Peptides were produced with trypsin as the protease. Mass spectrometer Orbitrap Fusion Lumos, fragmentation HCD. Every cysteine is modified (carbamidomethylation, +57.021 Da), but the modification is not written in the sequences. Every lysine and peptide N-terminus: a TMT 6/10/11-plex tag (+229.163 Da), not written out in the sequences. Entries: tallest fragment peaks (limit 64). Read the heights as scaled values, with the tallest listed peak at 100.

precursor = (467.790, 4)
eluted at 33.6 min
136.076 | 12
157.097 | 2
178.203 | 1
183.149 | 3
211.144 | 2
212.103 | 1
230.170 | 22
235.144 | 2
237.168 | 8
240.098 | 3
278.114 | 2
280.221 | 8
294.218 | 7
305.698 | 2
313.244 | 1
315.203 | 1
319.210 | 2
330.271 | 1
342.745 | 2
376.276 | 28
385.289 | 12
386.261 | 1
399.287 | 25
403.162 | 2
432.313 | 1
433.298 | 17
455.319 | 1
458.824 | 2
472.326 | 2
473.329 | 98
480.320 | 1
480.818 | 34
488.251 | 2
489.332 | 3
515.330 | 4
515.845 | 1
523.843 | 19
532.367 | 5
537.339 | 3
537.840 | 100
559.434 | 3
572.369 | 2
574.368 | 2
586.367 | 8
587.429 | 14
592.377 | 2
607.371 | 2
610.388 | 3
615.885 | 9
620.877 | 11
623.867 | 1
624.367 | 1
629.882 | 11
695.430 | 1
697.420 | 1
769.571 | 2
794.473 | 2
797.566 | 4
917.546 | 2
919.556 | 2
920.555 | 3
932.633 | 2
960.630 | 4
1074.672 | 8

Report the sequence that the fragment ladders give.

A neutral mass of 1867.131 Da follows from the precursor at m/z 467.790 with charge 4+.

y series | from C-terminus | start H2O + H+ (19.018):
y1 376.276: +357.258 = K(+229.16)
y2 473.329: +97.053 = P
y3 610.388: +137.059 = H
y4 697.420: +87.032 = S
y5 794.473: +97.053 = P
Step from the last y ion to MH+: 1073.67 = a stretch of undetermined residues

b series (read from the N-terminus; start 1.007, a proton):
b1 587.429: +586.422 = K(+229.16) with the terminal +229.16
b3 797.566: +210.137 = a gap consistent with L/I + P
b4 960.630: +163.064 = Y
b5 1074.672: +114.042 = N

Partial sequence: K<gap 210.137>YNPSHPK.

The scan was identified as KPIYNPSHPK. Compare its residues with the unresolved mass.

Gap 210.137 -> PI (210.137)
The peptide's calculated mass is 1867.129 Da.

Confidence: secure, 99%
Fragment ions: 537.840 = b5++ | 473.329 = y2 | 480.818 = b4++ | 376.276 = y1 | 399.287 = b3++ | 230.170 = tag ion | 587.429 = b1 | 136.076 = imm(Y) | 620.877 = b7-H2O++ | 629.882 = b7++ | 237.168 = y2++ | 1074.672 = b5 | 586.367 = b6++ | 294.218 = b1++ | 960.630 = b4 | 797.566 = b3 | 610.388 = y3 | 183.149 = internal-PI-CO | 559.434 = a1 | 488.251 = internal-PIYN | 794.473 = y5 | 278.114 = internal-YN | 342.745 = b2++ | 769.571 = a3 | 305.698 = y3++ | 211.144 = internal-PI | 932.633 = a4 | 592.377 = y3-H2O | 697.420 = y4 | 212.103 = internal-NP | 455.319 = y2-H2O